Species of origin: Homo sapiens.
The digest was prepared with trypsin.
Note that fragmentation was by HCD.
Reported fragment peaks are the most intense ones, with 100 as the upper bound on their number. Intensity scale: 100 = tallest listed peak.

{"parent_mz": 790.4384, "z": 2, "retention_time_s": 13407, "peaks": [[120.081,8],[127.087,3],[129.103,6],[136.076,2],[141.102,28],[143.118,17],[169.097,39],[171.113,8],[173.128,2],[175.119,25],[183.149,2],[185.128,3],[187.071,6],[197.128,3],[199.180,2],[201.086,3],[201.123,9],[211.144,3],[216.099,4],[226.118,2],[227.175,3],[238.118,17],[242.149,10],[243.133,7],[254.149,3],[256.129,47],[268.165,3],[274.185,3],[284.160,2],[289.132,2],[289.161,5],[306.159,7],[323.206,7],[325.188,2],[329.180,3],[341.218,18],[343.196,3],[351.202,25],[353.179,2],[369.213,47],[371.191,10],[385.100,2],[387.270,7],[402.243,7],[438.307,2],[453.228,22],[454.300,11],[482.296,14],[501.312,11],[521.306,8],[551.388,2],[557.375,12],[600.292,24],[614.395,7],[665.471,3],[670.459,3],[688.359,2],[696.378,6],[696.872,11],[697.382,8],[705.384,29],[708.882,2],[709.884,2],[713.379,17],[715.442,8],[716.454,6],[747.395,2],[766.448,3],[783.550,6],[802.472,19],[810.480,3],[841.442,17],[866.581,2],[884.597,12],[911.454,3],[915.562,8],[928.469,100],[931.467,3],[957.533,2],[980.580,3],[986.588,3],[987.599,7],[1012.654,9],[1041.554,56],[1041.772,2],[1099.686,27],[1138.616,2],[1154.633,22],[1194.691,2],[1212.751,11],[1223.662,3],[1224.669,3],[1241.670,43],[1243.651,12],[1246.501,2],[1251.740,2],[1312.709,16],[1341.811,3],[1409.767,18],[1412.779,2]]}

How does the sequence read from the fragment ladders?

Precursor neutral mass is 1578.862 Da (m/z 790.4384, charge state 2+).

y ions read from the C-terminal end; the starting point is water plus a proton (19.018):
y1 175.119: +156.101 = R
y2 306.159: +131.040 = M
y3 453.228: +147.069 = F
y4 600.292: +147.064 = F
y5 713.379: +113.087 = L/I
y6 841.442: +128.063 = Q
y7 928.469: +87.027 = S
y8 1041.554: +113.085 = L/I
y9 1154.633: +113.079 = L/I
y10 1241.670: +87.037 = S
y11 1312.709: +71.039 = A
y12 1409.767: +97.058 = P
From the final y ion to the whole peptide (MH+): 170.10 = possibly A + V, or G + L/I

b series, N-terminal end first, starting from the mass of a proton (1.007):
b2 171.113: +170.106 = possibly A + V, or G + L/I
b3 268.165: +97.052 = P
b 980.580: +712.415 = an unresolved gap

Result: {170.106}PASLLSQLFFMR, incomplete where a mass is shown. L = Leu or Ile.

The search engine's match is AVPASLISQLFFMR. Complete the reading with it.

AV accounts for the 170.106 gap (calc. 170.106).
Total: 1578.859 Da calculated, 1578.862 Da from the precursor.

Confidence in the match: 0.99
Assignments:
120.081 F immonium
141.102 int PA-CO
143.118 a2+
169.097 int PA
171.113 b2+
173.128 int SL-CO
175.119 y1+
197.128 int VP
199.180 int LI-CO
201.123 int SL
216.099 int SQ
227.175 int LI
238.118 int PAS-H2O
242.149 int QL
256.129 int PAS
268.165 b3+
289.132 y2-NH3+
306.159 y2+
329.180 int ISQ
369.213 int PASL
453.228 y3+
482.296 int PASLI
521.306 b6-H2O+
600.292 y4+
696.378 y12-H2O++
696.872 y12-NH3++
705.384 y12++
713.379 y5+
841.442 y6+
928.469 y7+
980.580 b10+
1041.554 y8+
1154.633 y9+
1223.662 y10-H2O+
1224.669 y10-H2O+ isotope
1241.670 y10+
1312.709 y11+
1409.767 y12+